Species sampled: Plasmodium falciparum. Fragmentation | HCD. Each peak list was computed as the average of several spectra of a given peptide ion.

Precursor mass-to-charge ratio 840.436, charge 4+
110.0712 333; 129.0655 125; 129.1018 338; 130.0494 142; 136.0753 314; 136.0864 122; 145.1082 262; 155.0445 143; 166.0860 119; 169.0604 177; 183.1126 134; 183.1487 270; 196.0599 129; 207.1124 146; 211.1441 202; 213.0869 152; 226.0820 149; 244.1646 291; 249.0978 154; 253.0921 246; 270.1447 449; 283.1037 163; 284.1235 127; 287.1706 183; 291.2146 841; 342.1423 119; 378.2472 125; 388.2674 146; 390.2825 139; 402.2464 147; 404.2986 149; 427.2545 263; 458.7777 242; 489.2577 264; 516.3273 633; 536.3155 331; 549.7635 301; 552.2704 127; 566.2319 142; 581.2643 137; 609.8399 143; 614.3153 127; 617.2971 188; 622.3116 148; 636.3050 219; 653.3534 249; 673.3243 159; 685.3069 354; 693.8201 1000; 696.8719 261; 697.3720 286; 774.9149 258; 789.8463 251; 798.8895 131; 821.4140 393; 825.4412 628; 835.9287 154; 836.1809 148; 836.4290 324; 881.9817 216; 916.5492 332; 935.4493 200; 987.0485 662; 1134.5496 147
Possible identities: {"(+144.10)-QFC(+57.02)LQNAQHDPLLTGVSSSTNPFRPQK(+144.10)": "99%"}
Share of listed intensity explained: 60%
Bond coverage: 14 of 26
Order taken from the database: Q1-Q5, A7-Q8, P11-L12, G15-V16, S19-N21, P22-R24, P25-Q26
Annotated peaks: b10 2+ (693.8201), y1 (291.2146), y17 2+ (987.0485), y3 (516.3273), y14 2+ (825.4412), b5 (821.4140), b10-NH3 2+ (685.3069), Imm-H (110.0712), y6 (916.5492), parent-NH3 4+ isotope (836.4290), y11 2+ isotope (697.3720), PL-CO internal (183.1487), tag ion (145.1082), y11 2+ (696.8719), y13 2+ (774.9149), y10 2+ (653.3534), HD internal (253.0921), y6 2+ (458.7777), b9 2+ (636.3050), y15 2+ (881.9817), PL internal (211.1441), b6 (935.4493), parent-H2O 4+ (835.9287), DP internal (213.0869), parent-NH3 4+ (836.1809), y2-NH3 (402.2464), b8 (1134.5496), y9 2+ (609.8399), b12 2+ (798.8895), a3 (552.2704)